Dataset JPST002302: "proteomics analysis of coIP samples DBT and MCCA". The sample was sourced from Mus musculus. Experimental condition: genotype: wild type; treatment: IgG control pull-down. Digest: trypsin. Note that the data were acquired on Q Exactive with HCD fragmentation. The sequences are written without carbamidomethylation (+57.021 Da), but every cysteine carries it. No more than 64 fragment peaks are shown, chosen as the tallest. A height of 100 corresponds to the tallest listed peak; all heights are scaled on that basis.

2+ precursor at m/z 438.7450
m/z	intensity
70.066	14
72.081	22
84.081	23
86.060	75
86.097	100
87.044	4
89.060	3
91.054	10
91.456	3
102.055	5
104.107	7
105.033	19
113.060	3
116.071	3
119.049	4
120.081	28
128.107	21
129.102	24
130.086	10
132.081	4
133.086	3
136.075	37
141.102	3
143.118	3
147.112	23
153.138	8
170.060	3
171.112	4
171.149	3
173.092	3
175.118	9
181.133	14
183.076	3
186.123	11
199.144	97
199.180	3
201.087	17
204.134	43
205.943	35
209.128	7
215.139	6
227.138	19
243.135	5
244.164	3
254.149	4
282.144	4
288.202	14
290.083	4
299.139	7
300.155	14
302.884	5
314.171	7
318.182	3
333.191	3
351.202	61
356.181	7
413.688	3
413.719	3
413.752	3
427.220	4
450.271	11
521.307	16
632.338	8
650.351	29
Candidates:
- (ac)-ALEAVFGK [strong]
Modified residues: acetylation on the N-terminus
Molecular formula: C41H65N9O12
Calculated mass: 875.4753 Da
Intensity explained: 73%
Cleavages seen: 6 of 7
Fragment matches:
| m/z | ion |
|---|---|
| 147.112 | y1 |
| 204.134 | y2 |
| 351.202 | y3 |
| 450.271 | y4 |
| 521.307 | y5 |
| 650.351 | y6 |
| 227.138 | b2 |
| 356.181 | b3 |
| 427.220 | b4 |
| 129.102 | y1-H2O |
| 130.086 | y1-NH3 |
| 186.123 | y2-H2O |
| 333.191 | y3-H2O |
| 632.338 | y6-H2O |
| 209.128 | b2-H2O |
| 86.060 | a1 |
| 199.144 | a2 |
| 143.118 | int(AV-CO) |
| 171.112 | int(AV) |
| 173.092 | int(EA-CO) |
| 183.076 | int(EA-H2O) |
| 201.087 | int(EA) |
| 215.139 | int(LE-CO) |
| 243.135 | int(LE) |
| 282.144 | int(EAV-H2O) |
| 300.155 | int(EAV) |
| 314.171 | int(LEA) |
| 318.182 | int(AVF) |
| 72.081 | V immonium |
| 84.081 | K-NH3 immonium |
| 86.097 | L/I immonium |
| 102.055 | E immonium |
| 120.081 | F immonium |